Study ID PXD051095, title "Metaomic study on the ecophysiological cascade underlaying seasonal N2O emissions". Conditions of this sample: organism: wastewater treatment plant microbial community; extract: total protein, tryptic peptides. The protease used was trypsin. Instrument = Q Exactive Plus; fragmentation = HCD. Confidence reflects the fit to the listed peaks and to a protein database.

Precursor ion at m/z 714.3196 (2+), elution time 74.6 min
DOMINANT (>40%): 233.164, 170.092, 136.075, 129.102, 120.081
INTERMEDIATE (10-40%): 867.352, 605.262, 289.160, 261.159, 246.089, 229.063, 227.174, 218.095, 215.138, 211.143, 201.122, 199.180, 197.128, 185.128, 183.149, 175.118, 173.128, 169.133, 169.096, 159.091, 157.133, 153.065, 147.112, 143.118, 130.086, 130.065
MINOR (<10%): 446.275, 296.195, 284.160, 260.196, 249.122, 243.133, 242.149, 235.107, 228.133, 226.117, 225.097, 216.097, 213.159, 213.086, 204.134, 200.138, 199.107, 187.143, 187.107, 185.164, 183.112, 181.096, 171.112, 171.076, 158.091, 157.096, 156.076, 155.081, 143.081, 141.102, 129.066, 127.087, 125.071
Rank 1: NMADYYSHWLK - 45%
Measured neutral mass: 1426.625 Da
Interpreted peaks:
129.10,y1-H2O
130.09,y1-NH3
136.08,Y immonium
147.11,y1
159.09,W immonium
218.10,a2
229.06,b2-NH3
246.09,b2
260.20,y2
446.28,y3